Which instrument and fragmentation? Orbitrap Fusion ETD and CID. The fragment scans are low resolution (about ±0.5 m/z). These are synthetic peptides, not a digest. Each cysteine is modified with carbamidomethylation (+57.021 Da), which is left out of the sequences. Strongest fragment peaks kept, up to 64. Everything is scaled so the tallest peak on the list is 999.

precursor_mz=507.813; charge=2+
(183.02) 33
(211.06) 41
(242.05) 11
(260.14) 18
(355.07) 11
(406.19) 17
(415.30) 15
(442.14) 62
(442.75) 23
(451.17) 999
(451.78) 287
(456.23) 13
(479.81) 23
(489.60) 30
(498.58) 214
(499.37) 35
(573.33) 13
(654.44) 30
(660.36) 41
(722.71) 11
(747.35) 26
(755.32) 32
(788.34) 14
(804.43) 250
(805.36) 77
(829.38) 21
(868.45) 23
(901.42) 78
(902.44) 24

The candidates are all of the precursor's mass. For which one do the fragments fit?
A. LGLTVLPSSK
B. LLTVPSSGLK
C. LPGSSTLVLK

Answer: C
Number of matched b and y ions: 3 for A, 6 for B and 12 for C.

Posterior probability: 0.99
Marked peaks:
260.14	y2
660.36	y6
747.35	y7
804.43	y8
901.42	y9
451.17	y9^2
211.06	b2
355.07	b4
442.14	b5
755.32	b8
868.45	b9
183.02	a2
498.58	precursor-H2O^2
805.36	y8 M+1
902.44	y9 M+1